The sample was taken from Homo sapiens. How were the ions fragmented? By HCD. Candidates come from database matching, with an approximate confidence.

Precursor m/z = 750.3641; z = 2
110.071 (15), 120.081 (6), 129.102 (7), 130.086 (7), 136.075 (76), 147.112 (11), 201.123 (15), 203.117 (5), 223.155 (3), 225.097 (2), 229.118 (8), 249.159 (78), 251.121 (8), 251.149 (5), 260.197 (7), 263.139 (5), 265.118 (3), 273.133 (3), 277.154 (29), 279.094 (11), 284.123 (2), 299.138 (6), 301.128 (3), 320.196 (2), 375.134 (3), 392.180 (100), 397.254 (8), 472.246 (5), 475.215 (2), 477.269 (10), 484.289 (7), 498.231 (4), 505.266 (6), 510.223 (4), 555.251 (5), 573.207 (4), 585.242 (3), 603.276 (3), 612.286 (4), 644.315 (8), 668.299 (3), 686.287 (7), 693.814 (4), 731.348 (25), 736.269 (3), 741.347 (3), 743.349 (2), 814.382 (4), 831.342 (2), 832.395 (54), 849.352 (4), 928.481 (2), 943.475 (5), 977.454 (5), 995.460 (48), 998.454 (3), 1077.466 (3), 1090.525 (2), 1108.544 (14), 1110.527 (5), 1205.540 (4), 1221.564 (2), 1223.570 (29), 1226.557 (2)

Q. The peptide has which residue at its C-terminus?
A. K (lysine).

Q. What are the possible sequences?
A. LYDLYTSC(+57.02)SHLK, 0.99

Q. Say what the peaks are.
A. 147.112 = y1 | 260.197 = y2 | 397.254 = y3 | 484.289 = y4 | 644.315 = y5 | 731.348 = y6 | 832.395 = y7 | 995.460 = y8 | 498.231 = y8²⁺ | 1108.544 = y9 | 1223.570 = y10 | 612.286 = y10²⁺ | 693.814 = y11²⁺ | 277.154 = b2 | 392.180 = b3 | 505.266 = b4 | 129.102 = y1-H2O | 130.086 = y1-NH3 | 814.382 = y7-H2O | 977.454 = y8-H2O | 1090.525 = y9-H2O | 668.299 = b11-H2O²⁺ | 249.159 = a2 | 477.269 = a4 | 201.123 = int DL-CO | 223.155 = int HL-CO | 225.097 = int SH | 229.118 = int DL | 251.149 = int HL | 265.118 = int YT | 110.071 = immonium H | 136.075 = immonium Y

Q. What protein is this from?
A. Mediator of RNA polymerase II transcription subunit 12 (MED12, Q93074), residues 975 to 986.

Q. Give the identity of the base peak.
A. The peak at m/z 392.180 is the ion b3, which here means the first 3 residues (LYD), charge 1+.